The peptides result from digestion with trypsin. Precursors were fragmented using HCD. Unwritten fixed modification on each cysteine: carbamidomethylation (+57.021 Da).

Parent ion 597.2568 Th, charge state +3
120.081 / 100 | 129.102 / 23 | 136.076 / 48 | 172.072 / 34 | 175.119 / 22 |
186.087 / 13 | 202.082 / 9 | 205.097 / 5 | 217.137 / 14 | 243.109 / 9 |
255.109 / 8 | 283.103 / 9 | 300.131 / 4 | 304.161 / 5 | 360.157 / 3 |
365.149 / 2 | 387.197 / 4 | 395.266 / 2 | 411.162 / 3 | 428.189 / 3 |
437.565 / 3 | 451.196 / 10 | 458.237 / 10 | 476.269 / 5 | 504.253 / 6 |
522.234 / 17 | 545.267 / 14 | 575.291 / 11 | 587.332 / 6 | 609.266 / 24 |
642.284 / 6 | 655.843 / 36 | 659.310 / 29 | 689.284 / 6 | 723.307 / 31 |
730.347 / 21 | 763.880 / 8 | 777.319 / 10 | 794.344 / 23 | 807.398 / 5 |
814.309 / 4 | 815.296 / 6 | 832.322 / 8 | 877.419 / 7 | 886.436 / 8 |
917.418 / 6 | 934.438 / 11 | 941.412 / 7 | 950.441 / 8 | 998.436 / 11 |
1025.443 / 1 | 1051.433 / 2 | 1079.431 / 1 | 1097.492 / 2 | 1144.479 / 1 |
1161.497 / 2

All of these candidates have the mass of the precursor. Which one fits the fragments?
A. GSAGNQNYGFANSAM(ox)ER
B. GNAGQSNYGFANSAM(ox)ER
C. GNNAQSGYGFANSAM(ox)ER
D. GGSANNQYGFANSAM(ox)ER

Candidate B. b and y ions matched: 10 for A, 14 for B, 11 for C and 11 for D.

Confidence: 0.99
Peaks accounted for:
120.081  Imm-F
136.076  Imm-Y
172.072  b2
723.307  y6
659.310  y6-CH4SO
609.266  y5
794.344  y7
175.119  y1
730.347  y7-CH4SO
522.234  y4
545.267  y5-CH4SO
186.087  internal-NA
998.436  y9
934.438  y9-CH4SO
458.237  y4-CH4SO
451.196  y3
777.319  y7-NH3
202.082  internal-SN
243.109  b3
283.103  b4-NH3
832.322  b9-NH3
877.419  y8-CH4SO
941.412  y8
304.161  y2
205.097  internal-GF
387.197  y3-CH4SO
300.131  b4
411.162  b5-NH3
428.189  b5
1161.497  y10
1144.479  y10-NH3